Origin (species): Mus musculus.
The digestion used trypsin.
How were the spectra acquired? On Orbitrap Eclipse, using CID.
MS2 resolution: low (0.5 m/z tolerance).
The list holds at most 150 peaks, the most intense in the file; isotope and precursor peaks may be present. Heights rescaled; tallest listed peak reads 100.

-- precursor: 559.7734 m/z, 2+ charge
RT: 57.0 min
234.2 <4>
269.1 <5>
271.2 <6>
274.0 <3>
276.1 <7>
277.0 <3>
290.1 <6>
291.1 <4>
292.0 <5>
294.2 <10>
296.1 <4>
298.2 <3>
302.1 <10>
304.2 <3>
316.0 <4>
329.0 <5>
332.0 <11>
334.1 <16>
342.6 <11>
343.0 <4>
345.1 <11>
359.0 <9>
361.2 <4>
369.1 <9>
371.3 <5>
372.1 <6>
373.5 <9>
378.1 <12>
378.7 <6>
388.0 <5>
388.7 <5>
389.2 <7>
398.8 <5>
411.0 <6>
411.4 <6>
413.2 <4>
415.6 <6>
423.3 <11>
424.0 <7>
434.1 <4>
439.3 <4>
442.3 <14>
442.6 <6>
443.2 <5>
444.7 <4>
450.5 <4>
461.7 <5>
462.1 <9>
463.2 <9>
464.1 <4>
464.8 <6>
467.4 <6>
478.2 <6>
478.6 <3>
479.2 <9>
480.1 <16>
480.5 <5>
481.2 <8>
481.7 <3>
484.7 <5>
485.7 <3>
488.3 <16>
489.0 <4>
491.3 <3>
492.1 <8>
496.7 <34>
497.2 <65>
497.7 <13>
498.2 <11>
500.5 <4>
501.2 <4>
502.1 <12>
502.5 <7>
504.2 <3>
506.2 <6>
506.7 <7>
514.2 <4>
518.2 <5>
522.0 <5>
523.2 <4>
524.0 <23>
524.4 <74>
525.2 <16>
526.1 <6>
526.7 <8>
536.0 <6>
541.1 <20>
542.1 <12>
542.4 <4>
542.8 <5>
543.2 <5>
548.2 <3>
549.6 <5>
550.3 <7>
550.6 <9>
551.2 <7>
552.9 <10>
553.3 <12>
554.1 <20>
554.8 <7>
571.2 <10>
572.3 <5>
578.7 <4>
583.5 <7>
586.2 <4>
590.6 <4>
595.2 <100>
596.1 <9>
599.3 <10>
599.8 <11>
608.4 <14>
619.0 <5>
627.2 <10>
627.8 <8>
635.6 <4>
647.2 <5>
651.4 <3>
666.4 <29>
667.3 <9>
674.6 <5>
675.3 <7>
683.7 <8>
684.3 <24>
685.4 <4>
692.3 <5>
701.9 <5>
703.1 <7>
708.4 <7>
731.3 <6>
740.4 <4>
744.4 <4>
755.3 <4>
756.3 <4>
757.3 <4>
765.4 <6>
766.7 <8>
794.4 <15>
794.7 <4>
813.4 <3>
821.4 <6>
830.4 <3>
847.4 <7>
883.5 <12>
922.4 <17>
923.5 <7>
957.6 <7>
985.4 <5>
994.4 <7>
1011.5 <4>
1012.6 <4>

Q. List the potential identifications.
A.
* ALLLLCGGEDD	very strong, 99%

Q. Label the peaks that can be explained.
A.
298.2 → b3
378.1 → y3
411.4 → b4
524.4 → b5
525.2 → b5 M+1
550.6 → prec-H2O++
595.2 → y6
596.1 → y6 M+1
627.2 → b6
666.4 → b7-H2O
667.3 → b7-H2O M+1
684.3 → b7
685.4 → b7 M+1
821.4 → y8
985.4 → b10

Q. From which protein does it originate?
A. Annexin A5 (Anxa5, P48036), residues 309 to 319.